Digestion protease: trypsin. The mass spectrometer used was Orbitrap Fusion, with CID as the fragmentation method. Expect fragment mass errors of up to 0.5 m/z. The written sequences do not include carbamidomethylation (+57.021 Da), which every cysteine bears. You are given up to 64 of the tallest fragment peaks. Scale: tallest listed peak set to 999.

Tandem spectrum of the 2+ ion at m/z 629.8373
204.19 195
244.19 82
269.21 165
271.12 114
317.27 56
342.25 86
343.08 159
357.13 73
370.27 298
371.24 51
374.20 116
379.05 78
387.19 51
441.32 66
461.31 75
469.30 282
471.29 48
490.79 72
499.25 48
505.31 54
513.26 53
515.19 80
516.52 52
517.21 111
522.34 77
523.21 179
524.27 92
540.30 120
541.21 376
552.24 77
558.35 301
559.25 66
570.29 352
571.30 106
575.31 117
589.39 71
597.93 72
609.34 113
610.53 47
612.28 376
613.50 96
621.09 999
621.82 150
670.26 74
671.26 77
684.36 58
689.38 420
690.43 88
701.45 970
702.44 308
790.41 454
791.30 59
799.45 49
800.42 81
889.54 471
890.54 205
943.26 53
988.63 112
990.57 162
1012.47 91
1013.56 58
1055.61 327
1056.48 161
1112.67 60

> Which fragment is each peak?
- 621.09: precursor-H2O++
- 889.54: y10
- 790.41: y9
- 689.38: y8
- 570.29: b7
- 1055.61: b13
- 558.35: y6-NH3
- 370.27: b5
- 469.30: b6
- 890.54: y10 isotope
- 204.19: y2
- 1056.48: b13 isotope
- 621.82: precursor-NH3++
- 575.31: y6
- 374.20: y4
- 271.12: b4
- 609.34: b8-H2O
- 988.63: y11
- 571.30: b7 isotope
- 690.43: y8 isotope
- 342.25: a5
- 552.24: b7-H2O
- 461.31: y5
- 441.32: a6
- 559.25: y6-NH3 isotope
- 791.30: y9 isotope
- 684.36: b9
- 317.27: y3
- 371.24: b5 isotope
- 610.53: b8-H2O isotope

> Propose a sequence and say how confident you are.
GAAAVVTGGNSGIGK (prob. 99%)

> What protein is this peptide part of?
Protochlorophyllide reductase (AB1Y20_013507, A0AB34IIT8), residues 50 to 64.

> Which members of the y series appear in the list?
y2, y3, y4, y5, y6, y8, y9, y10 and y11.

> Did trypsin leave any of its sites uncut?
No.